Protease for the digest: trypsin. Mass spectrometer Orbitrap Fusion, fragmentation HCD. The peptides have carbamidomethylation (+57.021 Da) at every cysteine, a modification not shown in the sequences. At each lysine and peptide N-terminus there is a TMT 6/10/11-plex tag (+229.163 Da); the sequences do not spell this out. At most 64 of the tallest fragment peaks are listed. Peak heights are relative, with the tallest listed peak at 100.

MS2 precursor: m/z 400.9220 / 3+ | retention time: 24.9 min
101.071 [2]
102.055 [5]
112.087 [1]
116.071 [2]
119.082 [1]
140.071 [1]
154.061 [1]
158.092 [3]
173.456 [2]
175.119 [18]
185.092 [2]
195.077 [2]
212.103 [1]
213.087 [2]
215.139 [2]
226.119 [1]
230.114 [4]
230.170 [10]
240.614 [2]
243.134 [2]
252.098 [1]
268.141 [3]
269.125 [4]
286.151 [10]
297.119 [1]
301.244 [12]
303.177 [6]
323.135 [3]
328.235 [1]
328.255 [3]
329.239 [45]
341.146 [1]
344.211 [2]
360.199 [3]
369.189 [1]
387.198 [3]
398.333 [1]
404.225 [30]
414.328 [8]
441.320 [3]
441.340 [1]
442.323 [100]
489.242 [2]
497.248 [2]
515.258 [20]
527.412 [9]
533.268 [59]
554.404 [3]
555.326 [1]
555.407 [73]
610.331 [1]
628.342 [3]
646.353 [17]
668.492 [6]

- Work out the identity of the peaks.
  y1 175.12; y2 303.18; y3 404.23; y4 533.27; y5 646.35; b1 329.24; b2 442.32; b3 555.41; b4 668.49; y1-NH3 158.09; y2-NH3 286.15; y3-NH3 387.20; y4-H2O 515.26; y5-H2O 628.34; a1 301.24; a2 414.33; a3 527.41; internal TQ-H2O 212.10; internal IE-CO 215.14; internal TQ 230.11; internal IE 243.13; immonium Q 101.07; immonium E 102.06; immonium R-NH3 112.09; cleaved tag 230.17

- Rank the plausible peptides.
  VLLIETQR
Estimated confidence: near certain, 99%
Could also be: none

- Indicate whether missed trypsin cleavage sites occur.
  Missed sites: 0.

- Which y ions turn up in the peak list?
  y1, y2, y3, y4 and y5.

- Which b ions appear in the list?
  b1, b2, b3 and b4.